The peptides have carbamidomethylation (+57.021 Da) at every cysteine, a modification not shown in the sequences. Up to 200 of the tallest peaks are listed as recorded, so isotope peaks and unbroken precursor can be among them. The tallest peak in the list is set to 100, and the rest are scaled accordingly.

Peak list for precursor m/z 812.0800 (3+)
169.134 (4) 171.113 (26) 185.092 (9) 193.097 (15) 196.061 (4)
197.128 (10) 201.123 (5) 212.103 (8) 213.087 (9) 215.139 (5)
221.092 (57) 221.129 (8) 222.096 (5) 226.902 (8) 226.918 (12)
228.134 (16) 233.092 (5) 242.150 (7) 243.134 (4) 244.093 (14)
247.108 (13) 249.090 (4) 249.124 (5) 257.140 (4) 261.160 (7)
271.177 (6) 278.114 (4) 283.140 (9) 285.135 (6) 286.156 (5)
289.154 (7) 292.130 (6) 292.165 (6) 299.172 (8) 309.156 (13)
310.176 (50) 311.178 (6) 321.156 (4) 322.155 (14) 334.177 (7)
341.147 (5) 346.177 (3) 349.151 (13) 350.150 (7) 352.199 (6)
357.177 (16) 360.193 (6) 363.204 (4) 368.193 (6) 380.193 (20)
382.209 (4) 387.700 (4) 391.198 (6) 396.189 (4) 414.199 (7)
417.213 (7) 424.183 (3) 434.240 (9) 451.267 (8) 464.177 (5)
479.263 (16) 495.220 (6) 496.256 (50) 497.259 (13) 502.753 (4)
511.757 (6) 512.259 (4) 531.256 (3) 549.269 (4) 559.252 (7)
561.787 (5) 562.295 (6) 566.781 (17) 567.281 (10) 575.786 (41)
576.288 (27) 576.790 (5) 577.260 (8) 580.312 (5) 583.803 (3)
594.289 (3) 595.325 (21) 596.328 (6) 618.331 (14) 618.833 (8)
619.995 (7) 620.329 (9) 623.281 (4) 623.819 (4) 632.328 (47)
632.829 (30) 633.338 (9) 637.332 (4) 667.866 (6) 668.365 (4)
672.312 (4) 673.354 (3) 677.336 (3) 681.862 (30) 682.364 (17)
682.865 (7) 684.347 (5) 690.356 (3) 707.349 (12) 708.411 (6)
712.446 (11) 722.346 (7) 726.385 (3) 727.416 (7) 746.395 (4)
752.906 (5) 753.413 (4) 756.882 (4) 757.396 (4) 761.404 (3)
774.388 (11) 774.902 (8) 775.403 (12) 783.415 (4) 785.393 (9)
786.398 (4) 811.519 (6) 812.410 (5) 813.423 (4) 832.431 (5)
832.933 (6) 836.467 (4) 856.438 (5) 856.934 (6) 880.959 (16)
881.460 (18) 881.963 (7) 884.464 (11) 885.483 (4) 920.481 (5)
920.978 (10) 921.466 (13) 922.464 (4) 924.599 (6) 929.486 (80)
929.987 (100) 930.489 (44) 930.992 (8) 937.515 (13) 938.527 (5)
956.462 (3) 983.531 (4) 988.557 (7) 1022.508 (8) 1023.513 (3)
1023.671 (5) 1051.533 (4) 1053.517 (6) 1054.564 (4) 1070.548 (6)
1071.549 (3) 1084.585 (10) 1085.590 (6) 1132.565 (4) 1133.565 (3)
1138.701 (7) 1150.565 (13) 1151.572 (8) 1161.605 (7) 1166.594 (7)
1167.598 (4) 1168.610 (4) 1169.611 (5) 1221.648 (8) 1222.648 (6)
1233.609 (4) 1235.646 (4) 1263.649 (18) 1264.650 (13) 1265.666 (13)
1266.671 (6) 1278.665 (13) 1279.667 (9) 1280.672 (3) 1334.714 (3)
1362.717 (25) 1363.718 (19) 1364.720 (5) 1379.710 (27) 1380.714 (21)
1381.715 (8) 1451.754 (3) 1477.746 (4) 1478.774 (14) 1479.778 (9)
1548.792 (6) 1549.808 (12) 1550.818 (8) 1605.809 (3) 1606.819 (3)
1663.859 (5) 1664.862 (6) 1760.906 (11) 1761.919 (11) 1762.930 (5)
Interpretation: YGIGADPPNAVTGHFTQIVWYK
Estimated probability: 99%
Elemental formula: C115H164N28O31
Precursor error: +2.6 ppm
Share of listed intensity explained: 46%
Order taken from the database: Y1-G2, A5-D6, Y21-K22
Fragment ions:
a2 193.097
b2 221.092
b2 iso1 222.096
internal GIG 228.134
internal IGA 242.150
internal GAD 244.093
internal PNA 283.140
y2-H2O 292.165
internal GIGA 299.172
internal PPN 309.156
y2 310.176
y2 iso1 311.178
b3 334.177
internal GADP 341.147
internal IGAD 357.177
a4 363.204
internal PPNA 380.193
internal PNAV 382.209
b4 391.198
internal DPPN 424.183
internal PPNAV 479.263
y3 496.256
y3 iso1 497.259
a6 549.269
b6-H2O 559.252
b6 577.260
internal PPNAVT 580.312
y4 595.325
y4 iso1 596.328
y11^2 690.356
y5 708.411
y14^2 832.431
y14^2 iso1 832.933
y6 836.467
y15^2 880.959
y15^2 iso1 881.460
y15^2 iso2 881.963
y7-NH3 920.481
y16-NH3^2 920.978
y16^2 929.486
y16^2 iso1 929.987
y16^2 iso2 930.489
y16^2 iso3 930.992
y7 937.515
y7 iso1 938.527
y8 1084.585
y8 iso1 1085.590
y9 1221.648
y9 iso1 1222.648
y10 1278.665
y10 iso1 1279.667
y10 iso2 1280.672
y11 1379.710
y11 iso1 1380.714
y11 iso2 1381.715
y12 1478.774
y12 iso1 1479.778
y13 1549.808
y13 iso1 1550.818
y14 1663.859
y14 iso1 1664.862
y15 1760.906
y15 iso1 1761.919
y15 iso2 1762.930

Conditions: The proteins were cleaved with trypsin. Data were collected with HCD fragmentation on Orbitrap Exploris 480.